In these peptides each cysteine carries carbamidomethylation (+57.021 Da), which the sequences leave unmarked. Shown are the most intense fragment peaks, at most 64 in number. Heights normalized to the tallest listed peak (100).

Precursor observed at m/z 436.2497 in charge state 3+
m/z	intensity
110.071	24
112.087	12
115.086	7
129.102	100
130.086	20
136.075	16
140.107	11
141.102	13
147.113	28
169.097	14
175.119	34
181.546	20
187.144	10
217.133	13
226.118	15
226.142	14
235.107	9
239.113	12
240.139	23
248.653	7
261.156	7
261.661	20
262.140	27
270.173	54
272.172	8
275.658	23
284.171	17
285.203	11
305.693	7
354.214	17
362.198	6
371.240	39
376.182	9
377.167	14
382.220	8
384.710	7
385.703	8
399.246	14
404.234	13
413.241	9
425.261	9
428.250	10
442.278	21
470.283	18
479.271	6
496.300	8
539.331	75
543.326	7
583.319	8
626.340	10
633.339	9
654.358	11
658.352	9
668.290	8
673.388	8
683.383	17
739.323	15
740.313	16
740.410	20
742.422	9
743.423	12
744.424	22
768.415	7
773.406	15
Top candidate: RKPNAGGSPAPVR
Estimated confidence: high
Molecular formula: C55H95N21O16
Calculated mass: 1305.7266 Da
Mass error: +0.5 ppm
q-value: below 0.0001
Protein's organism: Homo sapiens
Neutral mass: 1305.727 Da
Residues the ladder does not order: R1-K2, P3-N4, G7-S8, P11-V12
Peak assignments:
imm(R-NH3): 112.087
y1: 175.119
b4-NH3++: 240.139
b4++: 248.653
b5-NH3++: 275.658
b5++: 284.171
b2: 285.203
y3-NH3: 354.214
y3: 371.240
b8++: 384.710
y4: 442.278
b4-NH3: 479.271
b4: 496.300
y5: 539.331
y7: 683.383
y8: 740.410
b8: 768.415
Apparently also in the isolation window: RKNPAAYENDK, 3+, precursor 435.89. Ions: y1 147.113, y2 262.140, y3 376.182, b3 399.246, y5 668.290, y6 739.323

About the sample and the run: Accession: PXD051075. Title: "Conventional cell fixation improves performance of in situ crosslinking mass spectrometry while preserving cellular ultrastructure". The study's record names Escherichia coli and Homo sapiens. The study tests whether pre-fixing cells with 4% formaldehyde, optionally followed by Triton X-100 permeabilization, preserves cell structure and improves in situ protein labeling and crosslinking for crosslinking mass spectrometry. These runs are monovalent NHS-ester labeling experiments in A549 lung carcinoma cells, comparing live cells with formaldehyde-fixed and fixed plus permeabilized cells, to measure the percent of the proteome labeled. The sample: strain: A549; material: cells; treatment: no fixation; dose: 1 mM labeling reagent; time: 30 min labeling; medium: Ham's F-12K with 10% FBS. The enzyme used for digestion was trypsin. The peptide ions were fragmented by HCD; the mass spectrometer was Orbitrap Eclipse.